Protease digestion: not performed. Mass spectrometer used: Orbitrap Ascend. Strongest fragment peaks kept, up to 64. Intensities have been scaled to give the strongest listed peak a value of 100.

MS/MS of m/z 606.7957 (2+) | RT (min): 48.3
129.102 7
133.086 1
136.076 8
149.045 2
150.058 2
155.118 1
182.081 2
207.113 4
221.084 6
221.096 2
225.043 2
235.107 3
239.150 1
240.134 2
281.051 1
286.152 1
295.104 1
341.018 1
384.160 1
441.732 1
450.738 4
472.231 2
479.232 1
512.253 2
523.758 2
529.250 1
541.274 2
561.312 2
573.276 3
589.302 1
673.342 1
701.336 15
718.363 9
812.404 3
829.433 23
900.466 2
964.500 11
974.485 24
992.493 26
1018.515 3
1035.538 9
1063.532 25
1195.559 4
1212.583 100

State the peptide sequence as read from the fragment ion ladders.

The precursor m/z of 606.7957 at charge 2+ translates to a neutral mass of 1211.577 Da.

y series, reading in from the C-terminus, initial value water plus a proton (19.018):
y1 150.058: +131.040 = M
y2 221.096: +71.038 = A
y3 384.160: +163.064 = Y
y4 512.253: +128.093 = K
Subtracting the last y ion from MH+: 700.33 = an unassigned stretch

Starting from a proton (1.007), the b series reads from the N-terminus:
b2 286.152: +285.145 = a mass that would fit E + R, or V + W
b3 472.231: +186.079 = W
b4 573.276: +101.045 = T
b5 701.336: +128.060 = Q
b6 829.433: +128.097 = K
b7 992.493: +163.060 = Y
b8 1063.532: +71.039 = A
The whole peptide (MH+ - H2O) lies 131.04 above the last b ion, matching M

Reading, N- to C-terminus: [gap 285.145]WTQKYAM (unresolved stretches are given as masses).

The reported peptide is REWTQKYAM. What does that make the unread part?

- RE: calculated 285.144, observed 285.145
The peptide's calculated mass is 1211.576 Da.

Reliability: 99%
Assigned peaks:
* 136.076 = immonium Y
* 150.058 = y1
* 207.113 = YA-CO internal
* 221.096 = y2
* 235.107 = YA internal
* 286.152 = b2
* 384.160 = y3
* 472.231 = b3
* 512.253 = y4
* 523.758 = b8-NH3^2
* 573.276 = b4
* 673.342 = a5
* 701.336 = b5
* 812.404 = b6-NH3
* 829.433 = b6
* 964.500 = a7
* 974.485 = b7-H2O
* 992.493 = b7
* 1035.538 = a8
* 1063.532 = b8
* 1212.583 = parent